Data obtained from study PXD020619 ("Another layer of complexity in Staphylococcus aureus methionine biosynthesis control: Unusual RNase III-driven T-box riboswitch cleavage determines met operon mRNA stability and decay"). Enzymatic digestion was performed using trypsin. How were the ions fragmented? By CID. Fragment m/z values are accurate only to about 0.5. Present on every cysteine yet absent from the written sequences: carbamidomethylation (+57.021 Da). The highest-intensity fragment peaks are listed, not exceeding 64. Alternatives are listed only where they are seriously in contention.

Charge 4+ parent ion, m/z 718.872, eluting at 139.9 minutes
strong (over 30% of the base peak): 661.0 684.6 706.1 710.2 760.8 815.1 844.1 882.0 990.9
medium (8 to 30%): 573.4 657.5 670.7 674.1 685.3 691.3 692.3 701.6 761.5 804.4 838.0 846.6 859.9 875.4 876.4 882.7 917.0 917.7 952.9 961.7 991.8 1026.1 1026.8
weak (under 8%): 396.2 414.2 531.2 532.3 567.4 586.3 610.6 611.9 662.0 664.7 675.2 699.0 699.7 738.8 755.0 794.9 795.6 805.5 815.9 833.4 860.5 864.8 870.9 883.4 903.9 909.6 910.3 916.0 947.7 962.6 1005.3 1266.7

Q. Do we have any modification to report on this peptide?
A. No, none.

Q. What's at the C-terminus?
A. It is lysine (K).

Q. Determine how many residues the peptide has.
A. It contains 24 residues.

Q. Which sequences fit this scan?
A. QTNSYDLAFDELEKEKDFLQVIVK
Confidence in the match: very high

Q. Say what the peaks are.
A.
760.8	y(19)³⁺
815.1	y(20)³⁺
990.9	y(16)²⁺
661.0	y(16)³⁺
684.6	y(17)³⁺
844.1	y(21)³⁺
882.0	y(22)³⁺
875.4	b(8)-H2O
573.4	y(14)³⁺
859.9	y(14)²⁺
804.4	b(7)-H2O
691.3	b(6)-H2O
917.0	y(15)²⁺
674.1	y(11)²⁺
846.6	y(7)
961.7	y(8)
1026.1	y(17)²⁺
586.3	y(5)
414.2	b(4)-NH3
794.9	y(13)²⁺
962.6	y(8) M+1
805.5	b(7)-H2O M+1

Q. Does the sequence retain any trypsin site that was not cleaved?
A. 2 found, after K14 and K16.